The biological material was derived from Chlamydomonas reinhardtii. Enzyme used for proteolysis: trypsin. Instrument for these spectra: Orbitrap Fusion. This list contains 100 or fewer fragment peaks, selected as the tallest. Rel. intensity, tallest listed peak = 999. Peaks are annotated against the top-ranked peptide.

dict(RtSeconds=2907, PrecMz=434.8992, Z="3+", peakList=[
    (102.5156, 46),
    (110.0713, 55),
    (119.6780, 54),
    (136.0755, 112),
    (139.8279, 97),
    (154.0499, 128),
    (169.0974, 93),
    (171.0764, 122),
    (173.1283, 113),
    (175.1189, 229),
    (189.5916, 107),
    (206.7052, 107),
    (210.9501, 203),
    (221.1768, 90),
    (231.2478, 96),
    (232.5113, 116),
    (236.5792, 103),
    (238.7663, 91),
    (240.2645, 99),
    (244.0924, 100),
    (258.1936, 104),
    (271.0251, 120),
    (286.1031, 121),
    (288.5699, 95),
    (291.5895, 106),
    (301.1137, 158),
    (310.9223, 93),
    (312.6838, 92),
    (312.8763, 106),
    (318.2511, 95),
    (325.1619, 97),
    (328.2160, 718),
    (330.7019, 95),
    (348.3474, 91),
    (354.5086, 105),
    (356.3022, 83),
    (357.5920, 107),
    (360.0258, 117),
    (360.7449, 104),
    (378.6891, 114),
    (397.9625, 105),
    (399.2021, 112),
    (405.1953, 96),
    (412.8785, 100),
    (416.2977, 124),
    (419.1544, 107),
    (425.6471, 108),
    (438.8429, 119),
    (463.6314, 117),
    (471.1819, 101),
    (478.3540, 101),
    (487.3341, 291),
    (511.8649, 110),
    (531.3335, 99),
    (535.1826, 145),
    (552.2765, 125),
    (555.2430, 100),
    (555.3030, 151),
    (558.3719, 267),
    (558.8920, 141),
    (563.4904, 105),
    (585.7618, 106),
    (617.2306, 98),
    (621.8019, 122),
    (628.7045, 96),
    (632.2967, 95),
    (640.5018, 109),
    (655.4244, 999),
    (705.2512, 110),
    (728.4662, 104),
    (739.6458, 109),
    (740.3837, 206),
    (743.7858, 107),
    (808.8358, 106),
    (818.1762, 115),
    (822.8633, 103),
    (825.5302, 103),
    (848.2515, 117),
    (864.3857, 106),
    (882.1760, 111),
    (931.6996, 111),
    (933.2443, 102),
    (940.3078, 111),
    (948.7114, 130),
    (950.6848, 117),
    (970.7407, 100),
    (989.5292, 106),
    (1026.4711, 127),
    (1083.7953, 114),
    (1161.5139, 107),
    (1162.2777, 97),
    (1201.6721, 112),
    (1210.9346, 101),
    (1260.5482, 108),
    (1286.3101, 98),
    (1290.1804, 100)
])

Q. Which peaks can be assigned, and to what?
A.
y1: 175.1189
y3: 416.2977
y4: 487.3341
y5: 558.3719
y6: 655.4244
y6²⁺: 328.2160
y8: 825.5302
b5: 535.1826
b2-CH4SO: 171.0764
b3-CH4SO: 286.1031
b5-CH4SO: 471.1819
internal DQG: 301.1137

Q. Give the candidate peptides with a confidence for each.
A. {"SM[Oxidation]DQGLPAALKR": 0.99}

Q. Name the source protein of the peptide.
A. SET domain-containing protein (CHLRE_09g393728v5, A0A2K3DEE8), residues 389 to 400.

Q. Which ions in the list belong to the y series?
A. y1, y3, y4, y5, y6 and y8.